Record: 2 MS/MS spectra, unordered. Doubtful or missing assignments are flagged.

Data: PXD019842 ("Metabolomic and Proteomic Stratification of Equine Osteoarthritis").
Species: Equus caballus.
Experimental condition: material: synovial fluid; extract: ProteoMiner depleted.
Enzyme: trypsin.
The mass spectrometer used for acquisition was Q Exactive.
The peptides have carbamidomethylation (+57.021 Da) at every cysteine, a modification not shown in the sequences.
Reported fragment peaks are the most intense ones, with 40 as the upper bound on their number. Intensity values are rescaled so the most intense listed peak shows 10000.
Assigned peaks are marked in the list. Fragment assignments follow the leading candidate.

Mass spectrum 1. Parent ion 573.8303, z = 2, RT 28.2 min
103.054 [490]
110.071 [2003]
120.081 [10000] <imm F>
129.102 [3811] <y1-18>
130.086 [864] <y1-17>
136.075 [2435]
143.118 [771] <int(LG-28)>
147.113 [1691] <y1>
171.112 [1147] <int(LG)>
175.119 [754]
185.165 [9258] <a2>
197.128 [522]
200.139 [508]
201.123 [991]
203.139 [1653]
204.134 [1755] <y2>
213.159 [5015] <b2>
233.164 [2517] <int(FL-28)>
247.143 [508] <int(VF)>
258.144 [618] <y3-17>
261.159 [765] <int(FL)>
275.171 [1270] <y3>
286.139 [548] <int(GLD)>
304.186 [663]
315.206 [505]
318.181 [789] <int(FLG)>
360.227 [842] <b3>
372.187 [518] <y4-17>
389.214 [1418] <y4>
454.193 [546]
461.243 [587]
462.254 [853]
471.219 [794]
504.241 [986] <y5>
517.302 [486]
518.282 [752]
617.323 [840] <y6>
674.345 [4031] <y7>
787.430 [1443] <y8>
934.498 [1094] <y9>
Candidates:
* LVFLGLDNAGK (confident)
PTMs: none | Bonds covered: 9 of 10

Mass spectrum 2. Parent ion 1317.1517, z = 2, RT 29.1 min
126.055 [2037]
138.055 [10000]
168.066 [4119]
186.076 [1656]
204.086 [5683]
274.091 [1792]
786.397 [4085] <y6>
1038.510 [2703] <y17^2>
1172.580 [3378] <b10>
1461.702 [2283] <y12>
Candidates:
* TILDDLRTEDQFSVVDFNHNVR (possible)